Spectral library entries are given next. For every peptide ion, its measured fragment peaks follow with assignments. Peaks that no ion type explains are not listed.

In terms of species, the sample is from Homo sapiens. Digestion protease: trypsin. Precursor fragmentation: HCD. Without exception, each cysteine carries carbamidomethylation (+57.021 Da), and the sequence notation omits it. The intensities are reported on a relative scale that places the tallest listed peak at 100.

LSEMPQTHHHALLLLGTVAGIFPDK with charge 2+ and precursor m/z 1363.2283
110.071;35 [H immonium], 359.192;74 [y_3], 506.259;100 [y_4], 676.363;37 [y_6], 747.398;27 [y_7]
748.379;25 [b_13²⁺], 846.465;46 [y_8], 924.420;27 [b_8], 931.483;32 [b_17-H2O²⁺], 940.486;23 [b_17²⁺]
981.014;22 [b_18-H2O²⁺], 1004.538;34 [y_10], 1054.063;41 [b_20²⁺], 1061.482;29 [b_9], 1110.606;37 [b_21²⁺]
1133.125;32 [y_21²⁺], 1184.118;36 [b_22²⁺], 1198.559;23 [b_10], 1354.227;40 [parent-H2O²⁺], 1495.728;21 [b_13]
1721.889;25 [b_15]
Conf.: confident, 99%

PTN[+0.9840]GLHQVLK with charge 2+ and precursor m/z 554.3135
110.072;19 [H immonium], 129.103;34 [y_1-H2O], 130.087;28 [y_1-NH3], 147.113;37 [y_1], 171.113;90 [a_2]
181.098;12 [b_2-H2O], 199.109;45 [b_2], 260.198;29 [y_2], 266.126;22 [internal HQ], 296.125;18 [b_3-H2O]
314.136;21 [b_3], 359.266;12 [y_3], 375.184;16 [b_7²⁺], 423.200;17 [internal N[+0.9840]GLH], 436.233;16 [internal GLHQ]
455.263;13 [y_8²⁺], 470.300;18 [y_4-NH3], 478.283;12 [internal LHQV], 487.326;28 [y_4], 621.301;14 [b_6]
624.386;40 [y_5], 794.492;58 [y_7], 848.432;12 [b_8], 892.496;15 [y_8-NH3], 909.518;100 [y_8]
992.555;12 [y_9-H2O], 1010.568;56 [y_9]
Conf.: confident, 99%